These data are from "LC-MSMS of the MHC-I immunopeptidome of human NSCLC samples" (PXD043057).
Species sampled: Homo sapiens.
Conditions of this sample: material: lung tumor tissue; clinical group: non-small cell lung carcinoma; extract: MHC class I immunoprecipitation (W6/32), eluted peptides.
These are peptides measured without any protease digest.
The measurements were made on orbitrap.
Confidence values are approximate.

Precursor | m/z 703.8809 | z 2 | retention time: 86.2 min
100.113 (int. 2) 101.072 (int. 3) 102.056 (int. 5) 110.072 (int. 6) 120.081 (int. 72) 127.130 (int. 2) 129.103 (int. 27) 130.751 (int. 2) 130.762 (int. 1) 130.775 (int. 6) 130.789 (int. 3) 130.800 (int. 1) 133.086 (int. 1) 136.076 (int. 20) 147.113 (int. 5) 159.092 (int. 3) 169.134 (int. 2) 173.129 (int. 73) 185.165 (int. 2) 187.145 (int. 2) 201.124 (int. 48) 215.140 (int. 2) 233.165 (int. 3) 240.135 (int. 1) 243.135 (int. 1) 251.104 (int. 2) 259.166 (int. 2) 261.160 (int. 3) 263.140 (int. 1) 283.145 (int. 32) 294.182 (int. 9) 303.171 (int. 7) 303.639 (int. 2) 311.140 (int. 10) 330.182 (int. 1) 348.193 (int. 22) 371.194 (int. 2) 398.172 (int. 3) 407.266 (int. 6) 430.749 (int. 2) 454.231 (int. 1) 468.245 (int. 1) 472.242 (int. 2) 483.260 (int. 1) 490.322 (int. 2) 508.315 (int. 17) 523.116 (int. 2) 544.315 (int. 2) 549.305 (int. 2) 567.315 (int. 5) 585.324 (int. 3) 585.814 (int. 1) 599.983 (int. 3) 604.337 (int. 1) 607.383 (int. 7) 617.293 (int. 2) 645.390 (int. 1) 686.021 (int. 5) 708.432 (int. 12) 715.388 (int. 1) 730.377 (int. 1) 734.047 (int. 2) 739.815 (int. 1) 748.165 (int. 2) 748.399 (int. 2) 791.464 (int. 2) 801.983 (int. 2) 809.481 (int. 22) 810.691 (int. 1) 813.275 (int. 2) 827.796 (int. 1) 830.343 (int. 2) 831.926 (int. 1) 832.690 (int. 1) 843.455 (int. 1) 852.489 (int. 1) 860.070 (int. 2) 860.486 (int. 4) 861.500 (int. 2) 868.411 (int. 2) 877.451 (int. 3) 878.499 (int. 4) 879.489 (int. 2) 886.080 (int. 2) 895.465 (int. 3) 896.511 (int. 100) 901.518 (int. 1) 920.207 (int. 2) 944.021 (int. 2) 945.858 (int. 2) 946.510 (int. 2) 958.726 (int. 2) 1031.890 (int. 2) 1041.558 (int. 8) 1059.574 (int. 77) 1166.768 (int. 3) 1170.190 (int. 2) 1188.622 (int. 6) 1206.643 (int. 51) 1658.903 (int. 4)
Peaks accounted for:
147.113 y1 +K
294.182 y2 +F
407.266 y3 +L
508.315 y4 +T
607.383 y5 +V
708.432 y6 +T
809.481 y7 +T
896.511 y8 +S
1059.574 y9 +Y
1206.643 y10 +F
201.124 b2 +SL
348.193 b3 +F
129.103 y1-H2O
791.464 y7-H2O
878.499 y8-H2O
879.489 y8-NH3
1041.558 y9-H2O
330.182 b3-H2O
173.129 a2
187.145 internal-TL-CO
215.140 internal-TL
233.165 internal-LF-CO
251.104 internal-YS
261.160 internal-LF
283.145 internal-FY-CO
311.140 internal-FY
398.172 internal-FYS
120.081 imm(F)
136.076 imm(Y)
Proposed sequence: SLFYSTTVTLFK
Probability correct: 0.99
PTMs: none
Molecular formula: C68H103N13O19
Error: -1.5 ppm
Share of listed intensity explained: 80%
Cleavages seen: 10 of 11
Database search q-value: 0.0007
Source protein: Immunoglobulin heavy constant mu (IGHM, P01871)
Location: 461-472
Taxon: Homo sapiens
Residues whose order the peaks leave open: S1-L2